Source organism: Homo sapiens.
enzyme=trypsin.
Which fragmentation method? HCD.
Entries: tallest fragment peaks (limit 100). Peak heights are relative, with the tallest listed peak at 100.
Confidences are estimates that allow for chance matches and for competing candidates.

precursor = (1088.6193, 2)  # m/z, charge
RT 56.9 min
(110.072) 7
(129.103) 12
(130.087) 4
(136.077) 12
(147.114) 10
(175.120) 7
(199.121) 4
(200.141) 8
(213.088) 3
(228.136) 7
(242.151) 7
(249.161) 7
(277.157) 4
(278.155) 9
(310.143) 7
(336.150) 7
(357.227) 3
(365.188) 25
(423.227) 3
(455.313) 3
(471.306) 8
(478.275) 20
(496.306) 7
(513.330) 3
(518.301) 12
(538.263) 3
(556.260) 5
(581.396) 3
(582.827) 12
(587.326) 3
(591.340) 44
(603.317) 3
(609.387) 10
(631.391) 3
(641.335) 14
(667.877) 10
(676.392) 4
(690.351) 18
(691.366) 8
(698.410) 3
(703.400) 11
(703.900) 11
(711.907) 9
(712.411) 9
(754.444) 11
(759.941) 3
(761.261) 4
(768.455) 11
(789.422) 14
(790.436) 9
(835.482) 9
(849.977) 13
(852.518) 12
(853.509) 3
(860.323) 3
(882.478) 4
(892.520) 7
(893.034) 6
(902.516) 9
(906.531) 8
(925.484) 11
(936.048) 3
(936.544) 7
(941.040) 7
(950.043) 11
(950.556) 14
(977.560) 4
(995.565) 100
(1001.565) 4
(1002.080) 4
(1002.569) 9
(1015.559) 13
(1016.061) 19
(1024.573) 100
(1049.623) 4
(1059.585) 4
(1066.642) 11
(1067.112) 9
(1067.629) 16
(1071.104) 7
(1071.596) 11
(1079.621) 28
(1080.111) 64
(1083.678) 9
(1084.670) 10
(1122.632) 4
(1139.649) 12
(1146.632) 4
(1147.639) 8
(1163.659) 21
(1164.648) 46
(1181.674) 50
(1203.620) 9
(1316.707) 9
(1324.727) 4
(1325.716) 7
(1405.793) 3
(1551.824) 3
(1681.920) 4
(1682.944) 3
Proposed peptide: RSIRLPETIDLGALYLSMK
Probability: 0.99
Share of listed intensity explained: 61% | Source protein: Pleckstrin (PLEK, P08567) | Protein positions: 116-134 | Taxon: Homo sapiens | Measured neutral mass: 2175.224 Da | Order not fixed by the main ion series: R1-I3, L5-E7, T8-I9
Ion assignments:
| m/z | ion |
|---|---|
| 995.565 | y_9 |
| 1080.111 | prec-17^2 |
| 1181.674 | b_10 |
| 1164.648 | b_10-17 |
| 591.340 | b_10^2 |
| 1079.621 | prec-18^2 |
| 365.188 | y_3 |
| 1163.659 | b_10-18 |
| 478.275 | y_4 |
| 1016.061 | b_18^2 13C |
| 641.335 | y_5 |
| 849.977 | b_15^2 |
| 1015.559 | b_18^2 |
| 852.518 | b_7 |
| 136.077 | Y immonium |
| 582.827 | b_10-17^2 |
| 129.103 | y_1-18 |
| 703.900 | b_13-17^2 13C |
| 1066.642 | b_9 |
| 768.455 | b_14^2 |
| 950.043 | b_17^2 |
| 703.400 | b_13-17^2 |
| 667.877 | b_12-17^2 |
| 609.387 | b_5-17 |
| 147.114 | y_1 |
| 835.482 | b_7-17 |
| 278.155 | y_2 |
| 712.411 | b_13^2 13C |
| 711.907 | b_13^2 |
| 906.531 | b_16^2 |
| 936.544 | b_8-17 |
| 249.161 | internal LY-28 |
| 496.306 | b_4-17 |
| 941.040 | b_17-18^2 |
| 242.151 | internal LGA |
| 1049.623 | b_9-17 |
| 676.392 | b_12^2 |
| 130.087 | y_1-17 |
| 277.157 | internal LY |
| 1681.920 | b_15-17 |
| 977.560 | y_9-18 |
| 1324.727 | y_12 |
| 882.478 | y_8 |
| 1001.565 | y_18-18^2 |
| 759.941 | b_14-17^2 |
| 1405.793 | b_13-17 |
| 513.330 | b_4 |
| 357.227 | b_3 |